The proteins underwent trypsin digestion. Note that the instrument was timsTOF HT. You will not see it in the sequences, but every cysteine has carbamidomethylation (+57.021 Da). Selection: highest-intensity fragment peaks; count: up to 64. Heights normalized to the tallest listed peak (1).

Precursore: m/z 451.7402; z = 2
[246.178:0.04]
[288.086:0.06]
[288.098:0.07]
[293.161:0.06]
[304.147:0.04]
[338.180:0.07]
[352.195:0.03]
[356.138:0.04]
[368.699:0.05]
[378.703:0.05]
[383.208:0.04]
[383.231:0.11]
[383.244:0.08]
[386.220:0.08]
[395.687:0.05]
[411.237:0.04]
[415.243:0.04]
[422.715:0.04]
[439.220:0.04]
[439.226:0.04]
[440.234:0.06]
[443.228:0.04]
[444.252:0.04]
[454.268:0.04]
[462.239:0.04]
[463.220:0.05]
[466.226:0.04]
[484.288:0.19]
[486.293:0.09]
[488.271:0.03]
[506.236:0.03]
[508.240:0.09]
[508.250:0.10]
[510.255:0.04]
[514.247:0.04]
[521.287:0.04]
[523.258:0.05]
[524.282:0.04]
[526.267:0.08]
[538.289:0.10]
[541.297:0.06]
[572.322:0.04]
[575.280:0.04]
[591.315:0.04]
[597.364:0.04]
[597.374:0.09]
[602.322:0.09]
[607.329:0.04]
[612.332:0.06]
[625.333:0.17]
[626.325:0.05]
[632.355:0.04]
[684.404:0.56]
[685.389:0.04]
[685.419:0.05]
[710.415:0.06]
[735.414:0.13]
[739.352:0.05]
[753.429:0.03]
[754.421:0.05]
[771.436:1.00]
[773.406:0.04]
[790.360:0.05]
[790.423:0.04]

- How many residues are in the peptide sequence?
  It contains 8 residues.

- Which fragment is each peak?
  246.178 is y2 | 383.244 is y3 | 484.288 is y4 | 597.374 is y5 | 684.404 is y6 | 771.436 is y7 | 386.220 is y7^2 | 753.429 is y7-H2O | 754.421 is y7-NH3 | 288.098 is b3-H2O | 443.228 is precursor-NH3^2 | 338.180 is int THV | 352.195 is int ITH

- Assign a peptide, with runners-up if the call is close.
  #1 MSSITHVK (confidence 99%)

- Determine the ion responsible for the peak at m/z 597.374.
  At m/z 597.374 the ion is y5, which denotes the last 5 residues (ITHVK), charge 1+.

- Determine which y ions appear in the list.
  y2, y3, y4, y5, y6 and y7.

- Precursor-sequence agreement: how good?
  We calculate m/z 451.7418, so the error is -3.6 ppm.

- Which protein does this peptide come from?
  Uncharacterized protein (NEF87_003837, A0ABY6HVK3), residues 127 to 134.